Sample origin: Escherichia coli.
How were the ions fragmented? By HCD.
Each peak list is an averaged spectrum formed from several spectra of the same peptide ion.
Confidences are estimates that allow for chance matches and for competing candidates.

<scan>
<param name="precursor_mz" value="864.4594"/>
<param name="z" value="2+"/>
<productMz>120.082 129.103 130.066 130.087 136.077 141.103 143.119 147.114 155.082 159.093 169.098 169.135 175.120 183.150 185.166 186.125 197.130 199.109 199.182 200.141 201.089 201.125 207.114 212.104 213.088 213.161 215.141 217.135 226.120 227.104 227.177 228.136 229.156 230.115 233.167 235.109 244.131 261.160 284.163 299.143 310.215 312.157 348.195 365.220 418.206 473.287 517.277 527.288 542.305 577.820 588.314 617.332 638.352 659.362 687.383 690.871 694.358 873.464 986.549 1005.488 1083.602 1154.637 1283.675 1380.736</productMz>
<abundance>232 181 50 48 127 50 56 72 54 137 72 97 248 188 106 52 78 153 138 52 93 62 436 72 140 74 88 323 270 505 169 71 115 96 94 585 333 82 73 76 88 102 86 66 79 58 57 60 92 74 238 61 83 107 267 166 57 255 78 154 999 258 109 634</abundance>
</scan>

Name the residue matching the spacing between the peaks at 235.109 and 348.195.
They sit 113.086 apart, and that matches leucine or isoleucine (L/I) (residue mass 113.084).

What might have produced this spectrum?
SFLPEAPLWVAVNER, probability 0.99

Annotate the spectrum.
1083.602 (y9) | 1380.736 (y12) | 235.109 (b2) | 227.104 (internal PE) | 207.114 (a2) | 687.383 (y6) | 1154.637 (y10) | 873.464 (y7) | 175.120 (y1) | 588.314 (y5) | 120.082 (F immonium) | 690.871 (y12^2) | 199.109 (internal PE-CO) | 159.093 (W immonium) | 1283.675 (y11) | 233.167 (internal FL-CO) | 201.089 (internal EA) | 542.305 (y9^2) | 348.195 (b3) | 261.160 (internal FL) | 418.206 (y3) | 986.549 (y8) | 577.820 (y10^2) | 169.098 (internal AP) | 694.358 (internal PEAPLW) | 517.277 (y4) | 141.103 (internal AP-CO)

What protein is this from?
Peptidyl-lysine N-acetyltransferase YjaB (yjaB, P09163), residues 45 to 59.

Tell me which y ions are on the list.
y1, y3, y4, y5, y6, y7, y8, y9, y10, y11 and y12.

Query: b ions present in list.
b2 and b3.